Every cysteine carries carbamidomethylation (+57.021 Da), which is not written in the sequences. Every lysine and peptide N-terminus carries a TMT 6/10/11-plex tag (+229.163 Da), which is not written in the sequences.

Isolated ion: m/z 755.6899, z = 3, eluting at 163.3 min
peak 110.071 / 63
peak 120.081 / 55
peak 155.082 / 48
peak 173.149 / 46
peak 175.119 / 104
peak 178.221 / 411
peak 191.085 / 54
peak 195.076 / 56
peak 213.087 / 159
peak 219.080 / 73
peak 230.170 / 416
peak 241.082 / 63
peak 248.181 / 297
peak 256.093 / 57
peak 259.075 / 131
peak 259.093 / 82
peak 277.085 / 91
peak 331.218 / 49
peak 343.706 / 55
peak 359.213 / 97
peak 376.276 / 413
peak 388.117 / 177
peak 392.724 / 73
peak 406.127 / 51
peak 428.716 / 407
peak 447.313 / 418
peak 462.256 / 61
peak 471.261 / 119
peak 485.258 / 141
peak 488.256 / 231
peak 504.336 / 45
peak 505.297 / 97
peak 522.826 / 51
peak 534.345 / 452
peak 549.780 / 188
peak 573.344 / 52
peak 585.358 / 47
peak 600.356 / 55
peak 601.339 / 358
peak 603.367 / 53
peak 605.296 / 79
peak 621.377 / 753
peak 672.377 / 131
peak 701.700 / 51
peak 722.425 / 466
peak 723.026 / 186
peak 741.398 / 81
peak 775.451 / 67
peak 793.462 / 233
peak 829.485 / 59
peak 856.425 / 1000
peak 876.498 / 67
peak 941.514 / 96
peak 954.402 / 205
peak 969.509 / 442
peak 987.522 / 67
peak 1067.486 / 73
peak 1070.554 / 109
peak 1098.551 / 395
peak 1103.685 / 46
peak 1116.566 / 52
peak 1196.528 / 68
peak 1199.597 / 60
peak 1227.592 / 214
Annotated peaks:
y(1): 376.276
y(2): 447.313
y(3): 534.345
y(4): 621.377
y(5): 722.425
y(6): 793.462
b(1): 359.213
b(2): 488.256
b(3): 601.339
b(4): 672.377
b(6): 954.402
b(7): 1067.486
b(8): 1196.528
y(4)-H2O: 603.367
y(6)-H2O: 775.451
y(7)-CH4SO: 876.498
b(5)-H3PO4: 741.398
b(6)-H3PO4: 856.425
b(7)-H3PO4: 969.509
b(8)-H3PO4: 1098.551
b(9)-H3PO4: 1227.592
a(1): 331.218
a(3): 573.344
int M[Oxidation]A-CO: 191.085
int M[Oxidation]A: 219.080
int EE-H2O: 241.082
int EM[Oxidation]-H2O: 259.075
int EE: 259.093
int EM[Oxidation]: 277.085
int EEM[Oxidation]-H2O: 388.117
int EEM[Oxidation]: 406.127
whole tag: 230.170
Interpretation: EELAS[Phospho]DLEEM[Oxidation]ATSSAK 99%
Mods: phosphorylation on S5 and oxidation on M10; Precursor mass error: -2.6 ppm; Explained intensity: 68%; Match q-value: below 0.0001

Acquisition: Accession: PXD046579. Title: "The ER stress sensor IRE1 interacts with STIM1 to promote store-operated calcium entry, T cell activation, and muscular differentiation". Source organism: Mus musculus. Lysis, trypsin digestion, TMT labelling, pooling, Fe-NTA phosphopeptide enrichment; nanoLC C18 180 min gradient on Orbitrap Fusion Lumos, DDA with HCD MS2 in Orbitrap. Sample conditions: strain: mouse embryonic fibroblasts; material: cells; medium: 25 mM glucose medium; extract: Fe-NTA phosphopeptide enrichment; mixed genotypes: IRE1 knockout and IRE1 knockout with IRE1-HA re-expression. enzyme=trypsin. The spectra come from Orbitrap Fusion Lumos, and fragmentation was by HCD.